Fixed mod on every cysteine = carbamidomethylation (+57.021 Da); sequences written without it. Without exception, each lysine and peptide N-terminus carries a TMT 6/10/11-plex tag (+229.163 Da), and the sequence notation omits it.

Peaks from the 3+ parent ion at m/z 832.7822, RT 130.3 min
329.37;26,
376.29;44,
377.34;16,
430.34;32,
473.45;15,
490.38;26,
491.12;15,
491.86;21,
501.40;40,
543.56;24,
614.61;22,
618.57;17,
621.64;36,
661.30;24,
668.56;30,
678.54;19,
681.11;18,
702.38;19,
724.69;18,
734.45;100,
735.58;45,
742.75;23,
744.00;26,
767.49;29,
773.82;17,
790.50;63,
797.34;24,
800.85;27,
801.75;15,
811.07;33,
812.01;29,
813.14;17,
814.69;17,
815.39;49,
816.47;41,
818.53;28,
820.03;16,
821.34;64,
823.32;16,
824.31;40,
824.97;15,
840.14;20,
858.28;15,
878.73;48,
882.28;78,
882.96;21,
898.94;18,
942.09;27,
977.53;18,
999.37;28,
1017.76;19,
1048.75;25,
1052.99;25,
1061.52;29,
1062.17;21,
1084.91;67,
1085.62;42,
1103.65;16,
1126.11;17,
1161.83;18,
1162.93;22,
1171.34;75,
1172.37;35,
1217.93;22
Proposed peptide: no reliable match
Measured neutral mass: 2495.325 Da

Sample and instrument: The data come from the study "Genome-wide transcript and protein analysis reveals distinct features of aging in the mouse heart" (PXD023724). organism=Mus musculus. Recorded for this sample: strain: Diversity Outbred; material: heart; mixed in run: 10 mice of ages 6, 12 and 18 months, both sexes. Peptides were produced with trypsin as the protease. Mass spectrometer: Orbitrap Fusion. Fragmentation method: CID. Fragments were measured at unit resolution, so match them within 0.5 m/z.